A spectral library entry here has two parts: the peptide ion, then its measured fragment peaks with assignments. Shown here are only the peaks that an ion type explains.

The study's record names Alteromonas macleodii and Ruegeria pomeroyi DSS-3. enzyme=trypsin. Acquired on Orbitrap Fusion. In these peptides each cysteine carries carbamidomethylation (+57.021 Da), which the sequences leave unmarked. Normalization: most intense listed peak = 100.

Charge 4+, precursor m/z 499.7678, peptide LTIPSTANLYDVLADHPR
167.08	14 = int(PS-H2O)
175.12	50 = y1
185.09	6 = int(PS)
186.09	7 = int(AN)
187.11	39 = int(DV-CO)
187.14	37 = a2
197.13	24 = b2-H2O
200.14	47 = int(NL-CO)
215.10	21 = int(DV)
215.14	21 = b2
228.13	14 = int(NL)
251.10	7 = int(YD-CO)
255.15	7 = y2-NH3
272.17	51 = y2
279.10	39 = int(YD)
310.21	25 = b3-H2O
354.69	19 = y6^2+
378.17	13 = int(YDV)
392.18	7 = int(LYD)
404.22	7 = y7^2+
409.23	100 = y3
471.22	20 = int(PSTAN)
524.26	27 = y4
584.30	8 = int(PSTANL)
595.29	85 = y5
708.38	83 = y6
807.45	30 = y7
922.47	41 = y8
1085.54	20 = y9
P(correct): 99%